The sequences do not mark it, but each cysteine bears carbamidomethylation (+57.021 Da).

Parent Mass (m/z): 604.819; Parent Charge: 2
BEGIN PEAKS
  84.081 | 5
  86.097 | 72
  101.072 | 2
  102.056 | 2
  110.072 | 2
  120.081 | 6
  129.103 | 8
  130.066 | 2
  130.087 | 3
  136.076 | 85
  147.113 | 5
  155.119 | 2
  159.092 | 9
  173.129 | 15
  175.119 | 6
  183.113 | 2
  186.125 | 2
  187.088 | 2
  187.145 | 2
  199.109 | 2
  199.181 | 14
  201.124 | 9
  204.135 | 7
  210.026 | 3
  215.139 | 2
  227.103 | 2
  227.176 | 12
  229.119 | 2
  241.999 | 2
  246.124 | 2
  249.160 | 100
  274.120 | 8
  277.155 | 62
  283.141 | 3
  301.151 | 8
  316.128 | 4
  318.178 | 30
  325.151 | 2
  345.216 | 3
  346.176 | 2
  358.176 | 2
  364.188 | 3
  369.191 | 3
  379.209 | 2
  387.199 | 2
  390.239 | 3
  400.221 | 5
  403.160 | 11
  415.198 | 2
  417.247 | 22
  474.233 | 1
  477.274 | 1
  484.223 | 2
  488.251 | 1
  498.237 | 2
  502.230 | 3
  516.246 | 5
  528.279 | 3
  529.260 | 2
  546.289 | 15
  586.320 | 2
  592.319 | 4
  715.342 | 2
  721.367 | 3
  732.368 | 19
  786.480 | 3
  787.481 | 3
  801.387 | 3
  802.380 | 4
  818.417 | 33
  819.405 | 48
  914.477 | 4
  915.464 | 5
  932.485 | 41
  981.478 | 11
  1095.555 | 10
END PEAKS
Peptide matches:
* IYLSWEVNGK: 0.99
Modifications: none
Calculated monoisotopic mass: 1207.6237 Da
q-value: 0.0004
Precursor neutral mass: 1207.623 Da
Residues whose order the peaks leave open: none
What each peak is: 249.160 is a2 | 136.076 is Imm-Y | 86.097 is Imm-L/I | 277.155 is b2 | 819.405 is y7 | 932.485 is y8 | 318.178 is y3 | 417.247 is y4 | 732.368 is y6 | 546.289 is y5 | 173.129 is int. LS-CO | 403.160 is int. SWE | 1095.555 is y9 | 159.092 is Imm-W | 201.124 is int. LS | 274.120 is int. SW | 129.103 is y1-H2O | 301.151 is y3-NH3 | 204.135 is y2 | 915.464 is y8-NH3 | 516.246 is int. LSWE | 147.113 is y1 | 400.221 is y4-NH3 | 84.081 is Imm-K-NH3 | 802.380 is y7-NH3 | 316.128 is int. WE | 914.477 is y8-H2O | 130.087 is y1-NH3 | 528.279 is y5-H2O | 502.230 is int. SWEV | 364.188 is int. YLS | 390.239 is b3 | 801.387 is y7-H2O | 415.198 is int. WEV | 246.124 is int. SW-CO | 529.260 is y5-NH3 | 229.119 is int. EV | 183.113 is int. LS-H2O | 715.342 is y6-NH3 | 358.176 is y6-NH3++ | 186.125 is y2-H2O | 346.176 is int. YLS-H2O | 102.056 is Imm-E | 477.274 is b4

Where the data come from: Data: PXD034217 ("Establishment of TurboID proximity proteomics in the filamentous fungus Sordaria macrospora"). Sample source (organism): Sordaria macrospora. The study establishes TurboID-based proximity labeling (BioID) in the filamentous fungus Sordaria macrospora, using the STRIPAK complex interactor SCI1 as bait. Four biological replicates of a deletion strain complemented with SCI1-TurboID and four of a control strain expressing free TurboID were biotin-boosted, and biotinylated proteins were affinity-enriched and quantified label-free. Sample conditions: material: mycelium; medium: Sordaria Westergaard's medium with 50 nM biotin and 40 mg/L arginine; time: 4 days growth; treatment: biotin boost 10 µM, 30 min; extract: biotin affinity purification (Strep-Tactin). Digestion protease: trypsin. Instrument: Q Exactive HF. Note that fragments of known charge are reported as if singly charged.